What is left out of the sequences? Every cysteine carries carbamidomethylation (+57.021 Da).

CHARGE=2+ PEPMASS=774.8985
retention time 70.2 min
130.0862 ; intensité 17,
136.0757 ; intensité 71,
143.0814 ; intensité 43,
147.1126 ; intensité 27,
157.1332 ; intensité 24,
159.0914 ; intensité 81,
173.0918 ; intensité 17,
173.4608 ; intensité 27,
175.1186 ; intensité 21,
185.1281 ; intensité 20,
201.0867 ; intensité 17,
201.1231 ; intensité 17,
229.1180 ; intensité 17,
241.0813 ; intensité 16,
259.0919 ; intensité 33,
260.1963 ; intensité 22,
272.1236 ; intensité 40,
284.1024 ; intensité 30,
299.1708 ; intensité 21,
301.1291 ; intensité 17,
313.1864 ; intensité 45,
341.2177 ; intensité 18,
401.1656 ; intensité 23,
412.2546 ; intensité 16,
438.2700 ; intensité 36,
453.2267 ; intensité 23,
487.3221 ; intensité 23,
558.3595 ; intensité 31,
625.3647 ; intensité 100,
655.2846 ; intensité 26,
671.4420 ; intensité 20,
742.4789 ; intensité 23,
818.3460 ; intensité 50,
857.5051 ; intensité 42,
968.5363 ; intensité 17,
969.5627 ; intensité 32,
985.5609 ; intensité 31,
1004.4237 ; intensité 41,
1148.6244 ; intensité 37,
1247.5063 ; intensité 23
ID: AAEEYQDALANLLK (confidence 50%); or AAEEYQDALANILK (confidence 50%)
The sequence fits with Ile and with Leu.
Fragment ions, taking the likeliest candidate: 130.0862 is y1-NH3; 136.0757 is imm(Y); 143.0814 is b2; 147.1126 is y1; 260.1963 is y2; 272.1236 is b3; 299.1708 is internal LAN; 341.2177 is internal NLL; 401.1656 is b4; 412.2546 is internal LANL; 487.3221 is y4; 558.3595 is y5; 671.4420 is y6; 742.4789 is y7; 857.5051 is y8; 968.5363 is y9-NH3; 985.5609 is y9; 1148.6244 is y10

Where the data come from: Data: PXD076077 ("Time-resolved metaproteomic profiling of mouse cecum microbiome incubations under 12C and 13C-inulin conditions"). Cleaved with trypsin. Tandem mass spectra were obtained on Orbitrap Fusion by means of HCD fragmentation.